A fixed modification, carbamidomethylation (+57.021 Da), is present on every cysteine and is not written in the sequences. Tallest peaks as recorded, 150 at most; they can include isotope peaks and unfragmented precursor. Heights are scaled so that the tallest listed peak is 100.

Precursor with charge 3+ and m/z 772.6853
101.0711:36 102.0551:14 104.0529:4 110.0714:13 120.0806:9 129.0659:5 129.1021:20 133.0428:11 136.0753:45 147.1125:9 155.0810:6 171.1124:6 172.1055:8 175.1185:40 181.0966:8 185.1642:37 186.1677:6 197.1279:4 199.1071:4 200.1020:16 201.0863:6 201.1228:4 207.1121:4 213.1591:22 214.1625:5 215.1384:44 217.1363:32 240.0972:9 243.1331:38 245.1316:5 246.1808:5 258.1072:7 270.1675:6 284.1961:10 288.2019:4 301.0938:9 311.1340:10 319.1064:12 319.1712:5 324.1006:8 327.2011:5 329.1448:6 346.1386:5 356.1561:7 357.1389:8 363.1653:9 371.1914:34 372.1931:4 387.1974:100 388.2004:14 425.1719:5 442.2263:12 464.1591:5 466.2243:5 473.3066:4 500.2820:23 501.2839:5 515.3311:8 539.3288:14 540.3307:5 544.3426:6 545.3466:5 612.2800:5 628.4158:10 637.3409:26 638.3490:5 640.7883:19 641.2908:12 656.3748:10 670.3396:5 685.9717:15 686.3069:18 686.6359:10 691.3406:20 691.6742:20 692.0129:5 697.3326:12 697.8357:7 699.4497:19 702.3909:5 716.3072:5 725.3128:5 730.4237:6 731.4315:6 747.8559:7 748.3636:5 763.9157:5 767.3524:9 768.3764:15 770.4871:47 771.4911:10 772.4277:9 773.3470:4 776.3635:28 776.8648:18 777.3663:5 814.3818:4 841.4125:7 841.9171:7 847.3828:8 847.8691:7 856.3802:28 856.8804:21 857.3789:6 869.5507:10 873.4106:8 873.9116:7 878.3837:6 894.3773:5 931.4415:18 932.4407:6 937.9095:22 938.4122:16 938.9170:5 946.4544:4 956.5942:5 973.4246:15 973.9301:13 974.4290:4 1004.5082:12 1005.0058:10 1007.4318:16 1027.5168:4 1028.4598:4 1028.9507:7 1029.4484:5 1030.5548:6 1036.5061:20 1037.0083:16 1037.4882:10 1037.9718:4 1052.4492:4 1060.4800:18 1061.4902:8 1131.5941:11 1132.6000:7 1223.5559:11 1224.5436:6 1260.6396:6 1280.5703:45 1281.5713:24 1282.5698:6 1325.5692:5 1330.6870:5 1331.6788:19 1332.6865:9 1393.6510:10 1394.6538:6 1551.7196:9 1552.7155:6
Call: LEQAYCGTIGYEYMHIPDR, 99%
Modified residues: only the fixed ones
Molecular formula: C102H150N26O32S2
Monoisotopic mass: 2315.0351 Da
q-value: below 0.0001
Neutral mass: 2315.034 Da
Residues the ladder does not order: L1-E2, P17-D18
Identified fragments:
* 175.1185 = y1
* 387.1974 = y3
* 500.2820 = y4
* 637.3409 = y5
* 319.1712 = y5++
* 768.3764 = y6
* 931.4415 = y7
* 466.2243 = y7++
* 1060.4800 = y8
* 1223.5559 = y9
* 612.2800 = y9++
* 1280.5703 = y10
* 640.7883 = y10++
* 1393.6510 = y11
* 697.3326 = y11++
* 747.8559 = y12++
* 1551.7196 = y13
* 776.3635 = y13++
* 856.3802 = y14++
* 937.9095 = y15++
* 973.4246 = y16++
* 243.1331 = b2
* 371.1914 = b3
* 442.2263 = b4
* 767.3524 = y13-H2O++
* 847.8691 = y14-NH3++
* 1028.4598 = y17-H2O++
* 1028.9507 = y17-NH3++
* 215.1384 = a2
* 171.1124 = int(IG)
* 172.1055 = int(QA-CO)
* 200.1020 = int(QA)
* 240.0972 = int(EQ-H2O)
* 258.1072 = int(EQ)
* 301.0938 = int(CGT-H2O)
* 311.1340 = int(EQA-H2O)
* 319.1064 = int(CGT)
* 324.1006 = int(YC)
* 329.1448 = int(EQA)
* 363.1653 = int(QAY)
* 101.0711 = immonium Q
* 102.0551 = immonium E
* 104.0529 = immonium M
* 110.0714 = immonium H
* 133.0428 = immonium C(cam)
* 136.0753 = immonium Y
* 372.1931 = b3 isotope
* 388.2004 = y3 isotope
* 501.2839 = y4 isotope
* 638.3490 = y5 isotope
* 641.2908 = y10++ isotope
* 697.8357 = y11++ isotope
* 748.3636 = y12++ isotope
* 776.8648 = y13++ isotope
* 777.3663 = y13++ 2nd isotope
* 856.8804 = y14++ isotope
* 857.3789 = y14++ 2nd isotope
* 932.4407 = y7 isotope
* 938.4122 = y15++ isotope
* 938.9170 = y15++ 2nd isotope
* 973.9301 = y16++ isotope
* 974.4290 = y16++ 2nd isotope
* 1029.4484 = y17-NH3++ isotope
* 1061.4902 = y8 isotope
* 1281.5713 = y10 isotope
* 1282.5698 = y10 2nd isotope
* 1394.6538 = y11 isotope
* 1552.7155 = y13 isotope
Apparently also in the isolation window: VIAETNNAWANLVK (2+), giving y1 147.1125, b2 213.1591, y2 246.1808, b3 284.1961, y4 473.3066, y5 544.3426, y6 730.4237

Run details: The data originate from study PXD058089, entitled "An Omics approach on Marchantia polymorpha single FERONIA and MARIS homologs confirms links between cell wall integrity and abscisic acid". The sample comes from Marchantia polymorpha. Conditions of this sample: run type: fraction series; material: thallus with rhizoids; pooled conditions: Tak-1, Tak-2, Mpfer-1, Mpmri-1; extract: strong cation exchange fractionation; fraction: SCX fraction 8. Proteins were digested with trypsin. Instrument and fragmentation method: Q Exactive Plus, HCD.